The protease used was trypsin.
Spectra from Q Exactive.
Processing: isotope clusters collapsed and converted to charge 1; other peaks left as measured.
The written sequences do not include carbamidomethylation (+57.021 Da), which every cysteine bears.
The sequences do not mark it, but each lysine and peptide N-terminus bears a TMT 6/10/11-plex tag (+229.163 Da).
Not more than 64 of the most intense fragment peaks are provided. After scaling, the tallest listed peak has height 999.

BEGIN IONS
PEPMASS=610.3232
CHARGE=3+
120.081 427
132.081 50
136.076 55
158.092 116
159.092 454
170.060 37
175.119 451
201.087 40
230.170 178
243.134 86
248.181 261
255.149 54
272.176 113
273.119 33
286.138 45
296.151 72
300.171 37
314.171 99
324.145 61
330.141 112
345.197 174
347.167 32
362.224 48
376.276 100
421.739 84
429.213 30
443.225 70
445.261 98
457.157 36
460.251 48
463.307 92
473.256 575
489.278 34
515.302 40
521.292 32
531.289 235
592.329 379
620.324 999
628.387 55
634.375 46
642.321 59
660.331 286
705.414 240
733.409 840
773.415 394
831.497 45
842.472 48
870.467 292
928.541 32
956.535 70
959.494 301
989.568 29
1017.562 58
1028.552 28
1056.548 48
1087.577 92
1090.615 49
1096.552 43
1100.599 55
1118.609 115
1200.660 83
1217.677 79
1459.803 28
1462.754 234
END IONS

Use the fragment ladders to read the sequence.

Precursor record: m/z 610.3232 | charge 3+ | neutral mass 1827.948 Da.

y ladder, read from the C-terminal end, beginning with water plus a proton (19.018):
y1 175.119: +156.101 = R
y3 347.167: +172.048 = a mass that would fit D + G
y4 460.251: +113.084 = L/I
y5 531.289: +71.038 = A
y6 660.331: +129.042 = E
y7 773.415: +113.084 = L/I
y8 959.494: +186.079 = W
y9 1096.552: +137.058 = H
The last y ion falls 732.40 short of MH+, which corresponds to residues left unassigned

b ladder, starting at 1.007 for a proton, read from the N-terminus:
b1 345.197: +344.190 = D with the terminal +229.16
b2 473.256: +128.059 = Q
b3 620.324: +147.068 = F
b4 733.409: +113.085 = L/I
b5 870.467: +137.058 = H
b6 1056.548: +186.081 = W

Reading, N- to C-terminus: DQFLHWLEAL<gap 172.048>R (unresolved stretches are given as masses). Read L as L or I.

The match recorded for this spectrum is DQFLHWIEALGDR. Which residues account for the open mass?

GD accounts for the 172.048 gap (calc. 172.048).
The whole peptide comes to 1827.947 Da, against 1827.948 measured.

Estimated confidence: firm
Identified fragments: b3 = 620.324 | b4 = 733.409 | b2 = 473.256 | imm(W) = 159.092 | y1 = 175.119 | imm(F) = 120.081 | y7 = 773.415 | a3 = 592.329 | y8 = 959.494 | b5 = 870.467 | y6 = 660.331 | a4 = 705.414 | y5 = 531.289 | whole tag = 230.170 | b1 = 345.197 | y1-NH3 = 158.092 | internal WI-CO = 272.176 | y3-NH3 = 330.141 | internal IEA = 314.171 | a2 = 445.261 | internal IE = 243.134 | internal HW-CO = 296.151 | y4-NH3 = 443.225 | internal HW = 324.145 | y6-H2O = 642.321 | y4 = 460.251 | a5 = 842.472 | b6 = 1056.548 | internal LGD = 286.138 | y9 = 1096.552 | internal EA = 201.087 | internal WI = 300.171 | y2-NH3 = 273.119 | y3 = 347.167 | internal WIE = 429.213 | a6 = 1028.552